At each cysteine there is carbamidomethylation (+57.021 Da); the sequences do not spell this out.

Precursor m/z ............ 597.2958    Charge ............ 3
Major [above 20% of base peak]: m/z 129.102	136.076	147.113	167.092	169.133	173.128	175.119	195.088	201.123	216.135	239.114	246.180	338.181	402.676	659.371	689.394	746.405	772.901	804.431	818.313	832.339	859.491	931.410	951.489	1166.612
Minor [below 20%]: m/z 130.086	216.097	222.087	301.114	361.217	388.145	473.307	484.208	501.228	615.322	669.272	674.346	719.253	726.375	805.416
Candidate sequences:
1. ISCNHGYVLSGENIVK | probable, 90%
Modifications: only the fixed ones; Matched intensity: 39%
Annotation:
m/z 129.102: y1-H2O+
m/z 130.086: y1-NH3+
m/z 136.076: imm. Y
m/z 147.113: y1+
m/z 173.128: a2+
m/z 201.123: b2+
m/z 246.180: y2+
m/z 301.114: internal GEN
m/z 388.145: internal SGEN
m/z 473.307: y4+
m/z 659.371: y6+
m/z 669.272: b6+
m/z 746.405: y7+
m/z 832.339: b7+
m/z 859.491: y8+
m/z 931.410: b8+

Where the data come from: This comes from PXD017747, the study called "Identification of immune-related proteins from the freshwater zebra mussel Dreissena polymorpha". Sample organism: Dreissena polymorpha. Digestion was done with trypsin. Spectra from Q Exactive HF.